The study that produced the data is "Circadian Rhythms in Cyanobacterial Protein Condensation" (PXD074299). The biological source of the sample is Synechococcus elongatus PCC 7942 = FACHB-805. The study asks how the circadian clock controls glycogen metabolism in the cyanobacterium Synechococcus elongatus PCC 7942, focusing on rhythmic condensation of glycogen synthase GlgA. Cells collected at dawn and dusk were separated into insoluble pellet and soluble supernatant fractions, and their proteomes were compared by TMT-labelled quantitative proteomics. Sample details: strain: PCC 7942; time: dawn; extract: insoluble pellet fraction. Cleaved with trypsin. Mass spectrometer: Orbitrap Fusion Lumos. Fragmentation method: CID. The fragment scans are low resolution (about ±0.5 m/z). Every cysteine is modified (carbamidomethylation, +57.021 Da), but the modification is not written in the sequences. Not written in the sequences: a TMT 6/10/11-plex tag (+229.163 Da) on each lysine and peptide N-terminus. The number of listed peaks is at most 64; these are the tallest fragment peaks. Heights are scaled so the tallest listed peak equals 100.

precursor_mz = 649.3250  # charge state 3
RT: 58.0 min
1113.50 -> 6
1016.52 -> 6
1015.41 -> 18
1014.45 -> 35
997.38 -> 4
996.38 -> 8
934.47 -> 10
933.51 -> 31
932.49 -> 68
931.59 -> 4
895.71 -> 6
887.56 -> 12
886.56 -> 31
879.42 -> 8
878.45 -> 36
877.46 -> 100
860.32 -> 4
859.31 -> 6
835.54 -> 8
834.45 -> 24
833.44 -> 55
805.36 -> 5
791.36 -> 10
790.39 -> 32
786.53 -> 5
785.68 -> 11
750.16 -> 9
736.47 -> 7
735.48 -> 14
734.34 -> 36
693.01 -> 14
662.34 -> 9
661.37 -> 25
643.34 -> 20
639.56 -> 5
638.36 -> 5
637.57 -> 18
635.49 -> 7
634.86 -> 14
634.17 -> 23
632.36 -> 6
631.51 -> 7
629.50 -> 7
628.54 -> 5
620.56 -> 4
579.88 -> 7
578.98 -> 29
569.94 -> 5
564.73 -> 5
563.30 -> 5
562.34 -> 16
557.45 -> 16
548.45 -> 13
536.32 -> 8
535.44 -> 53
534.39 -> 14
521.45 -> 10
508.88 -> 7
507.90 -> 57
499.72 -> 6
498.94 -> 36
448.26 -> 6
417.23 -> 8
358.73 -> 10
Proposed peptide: MSAGTGVVHSEVNASDR, probability 0.99
Modified residues: only the fixed ones | Elemental formula: C76[13C]4H133N24[15N]O29S | Theoretical neutral mass: 1944.9526 Da | Mass error: +0.3 ppm | Intensity explained: 69% | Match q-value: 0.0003 | Residues whose order the peaks leave open: M1-T5, N13-A14, S15-D16
Assigned peaks:
507.90	y9++
535.44	b9++
557.45	y10++
562.34	y5+
563.30	y5+ isotope
569.94	b10-H2O++
578.98	b10++
635.49	y12++
661.37	y6+
662.34	y6+ isotope
693.01	b12++
734.34	b6+
735.48	b6+ isotope
750.16	y15++ or b13++
785.68	b14++
790.39	y7+
791.36	y7+ isotope
833.44	b7+
834.45	b7+ isotope
877.46	y8+
878.45	y8+ isotope
886.56	b16++
932.49	b8+
933.51	b8+ isotope
1014.45	y9+
1015.41	y9+ isotope
1113.50	y10+